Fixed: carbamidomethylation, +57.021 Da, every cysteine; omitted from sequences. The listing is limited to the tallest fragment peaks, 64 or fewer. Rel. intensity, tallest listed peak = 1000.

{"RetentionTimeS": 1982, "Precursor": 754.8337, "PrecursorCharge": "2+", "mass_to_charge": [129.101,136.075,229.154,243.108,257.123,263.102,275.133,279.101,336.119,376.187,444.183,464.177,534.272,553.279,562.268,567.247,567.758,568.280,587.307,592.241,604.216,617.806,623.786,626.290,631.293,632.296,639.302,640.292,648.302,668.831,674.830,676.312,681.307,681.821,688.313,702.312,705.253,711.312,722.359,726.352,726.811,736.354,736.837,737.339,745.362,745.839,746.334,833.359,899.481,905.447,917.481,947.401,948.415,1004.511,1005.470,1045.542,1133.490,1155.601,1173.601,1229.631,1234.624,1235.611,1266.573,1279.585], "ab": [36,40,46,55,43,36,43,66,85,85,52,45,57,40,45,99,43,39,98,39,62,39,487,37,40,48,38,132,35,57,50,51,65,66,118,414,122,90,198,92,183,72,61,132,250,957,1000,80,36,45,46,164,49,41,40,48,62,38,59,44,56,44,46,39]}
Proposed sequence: FDLWNKTCSGGHS, 99%
Molecular formula: C65H93N19O21S; Error: +1.0 ppm; Explained intensity: 58%; Bond coverage: 10 of 12; Order not shown by the fragments: S9-G11
Ions assigned: 243.108: y2, 444.183: y5, 604.216: y6, 705.253: y7, 833.359: y8, 947.401: y9, 1133.490: y10, 567.247: y10++, 623.786: y11++, 681.307: y12++, 263.102: b2, 376.187: b3, 562.268: b4, 676.312: b5, 905.447: b7, 1266.573: b11, 702.312: b12++, 567.758: b9-H2O++, 534.272: a4, 745.839: precursor-H2O++, 746.334: precursor-NH3++

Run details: Recorded for this sample: run type: standard. Fragmented using HCD. These are synthetic peptides, not a digest.